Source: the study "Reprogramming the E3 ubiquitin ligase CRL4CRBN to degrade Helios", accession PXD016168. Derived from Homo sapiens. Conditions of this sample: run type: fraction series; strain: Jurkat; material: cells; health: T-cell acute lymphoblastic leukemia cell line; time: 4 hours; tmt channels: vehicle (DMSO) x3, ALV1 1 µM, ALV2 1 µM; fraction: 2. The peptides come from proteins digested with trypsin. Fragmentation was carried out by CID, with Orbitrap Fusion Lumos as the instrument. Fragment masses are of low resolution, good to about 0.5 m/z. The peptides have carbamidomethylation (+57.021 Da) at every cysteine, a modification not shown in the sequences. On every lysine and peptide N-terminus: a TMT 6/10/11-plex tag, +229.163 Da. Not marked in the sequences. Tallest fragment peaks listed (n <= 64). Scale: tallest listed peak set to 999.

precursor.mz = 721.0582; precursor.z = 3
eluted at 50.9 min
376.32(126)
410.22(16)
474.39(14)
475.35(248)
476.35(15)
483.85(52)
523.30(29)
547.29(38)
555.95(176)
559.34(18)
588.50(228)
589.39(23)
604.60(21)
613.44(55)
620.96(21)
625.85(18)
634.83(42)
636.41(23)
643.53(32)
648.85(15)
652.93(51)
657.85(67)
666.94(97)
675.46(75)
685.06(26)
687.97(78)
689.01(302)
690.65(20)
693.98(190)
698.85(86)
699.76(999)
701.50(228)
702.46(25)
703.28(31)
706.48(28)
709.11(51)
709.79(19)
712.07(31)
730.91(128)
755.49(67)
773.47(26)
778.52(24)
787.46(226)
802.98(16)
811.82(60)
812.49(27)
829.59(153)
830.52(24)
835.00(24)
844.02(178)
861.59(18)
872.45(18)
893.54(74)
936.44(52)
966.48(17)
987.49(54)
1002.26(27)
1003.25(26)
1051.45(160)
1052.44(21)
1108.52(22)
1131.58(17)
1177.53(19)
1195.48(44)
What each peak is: y1 376.32, y2 475.35, y3 588.50, y4 701.50, y5 829.59, y6^2 483.85, y8^2 555.95, y9^2 613.44, b3 559.34, b4 706.48, b6 936.44, b7 1051.45, b8 1108.52, b9 1195.48, b10^2 666.94, b11^2 730.91, b12^2 787.46, b13^2 844.02, b14^2 893.54, b10-18^2 657.85, y2 M+1 476.35, y4 M+1 702.46, y5 M+1 830.52, b7 M+1 1052.44
Likeliest peptide: TVEM(+15.99)TEN(+0.98)GSHQLIVK (high, 99%)
Mods: oxidation on M4 and deamidation on N7; Formula: C87[13C]8H159N21[15N]2O31S; Precursor error: +1.2 ppm; Matched intensity: 48%; Cleavages seen: 11 of 14; Source protein: Rho guanine nucleotide exchange factor 6 (ARHGEF6, Q15052); Position in protein: 152-166; Neutral mass: 2160.153 Da